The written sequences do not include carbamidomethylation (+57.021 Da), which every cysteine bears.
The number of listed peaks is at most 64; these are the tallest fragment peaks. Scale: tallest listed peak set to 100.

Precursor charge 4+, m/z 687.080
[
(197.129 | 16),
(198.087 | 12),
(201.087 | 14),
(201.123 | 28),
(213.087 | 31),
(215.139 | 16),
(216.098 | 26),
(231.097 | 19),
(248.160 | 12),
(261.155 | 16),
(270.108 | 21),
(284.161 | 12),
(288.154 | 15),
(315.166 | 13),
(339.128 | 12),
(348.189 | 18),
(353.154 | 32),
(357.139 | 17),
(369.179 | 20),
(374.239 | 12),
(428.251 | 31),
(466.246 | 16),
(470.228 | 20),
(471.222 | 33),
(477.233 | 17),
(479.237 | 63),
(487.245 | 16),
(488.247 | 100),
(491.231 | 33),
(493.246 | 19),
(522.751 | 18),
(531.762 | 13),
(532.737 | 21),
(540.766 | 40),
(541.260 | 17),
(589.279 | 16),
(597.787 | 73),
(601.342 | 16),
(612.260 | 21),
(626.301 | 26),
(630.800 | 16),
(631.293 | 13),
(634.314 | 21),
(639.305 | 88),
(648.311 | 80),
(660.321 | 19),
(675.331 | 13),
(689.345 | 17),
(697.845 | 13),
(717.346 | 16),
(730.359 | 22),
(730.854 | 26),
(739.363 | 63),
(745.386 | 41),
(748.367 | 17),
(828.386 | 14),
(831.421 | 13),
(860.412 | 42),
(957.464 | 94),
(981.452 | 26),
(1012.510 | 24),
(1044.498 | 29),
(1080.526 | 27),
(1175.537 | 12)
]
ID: TNHIGHTGYVNTVTVSP(+15.99)DGSLCASGGK (confidence 0.65)
Observed mass: 2744.291 Da
Peaks accounted for: {"198.087": "b2-H2O+", "216.098": "b2+", "261.155": "y3+", "288.154": "internal-TVS", "315.166": "internal-VNT", "348.189": "y4+", "353.154": "b3+", "466.246": "b4+", "491.231": "b9++", "531.762": "b10-H2O++", "532.737": "y11++", "540.766": "b10++", "589.279": "b11-NH3++", "597.787": "b11++", "639.305": "b12-H2O++", "648.311": "b12++", "660.321": "b6+", "697.845": "b13++", "739.363": "b14-H2O++", "748.367": "b14++", "981.452": "b9+", "1080.526": "b10+"}

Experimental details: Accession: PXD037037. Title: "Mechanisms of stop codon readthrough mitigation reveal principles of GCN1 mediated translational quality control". The study's record names Caenorhabditis elegans and Homo sapiens. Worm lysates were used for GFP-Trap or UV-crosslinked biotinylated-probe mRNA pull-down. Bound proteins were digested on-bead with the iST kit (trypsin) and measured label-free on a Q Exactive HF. Proteins were cut into peptides with trypsin. MS instrument: Q Exactive HF | fragmentation: HCD.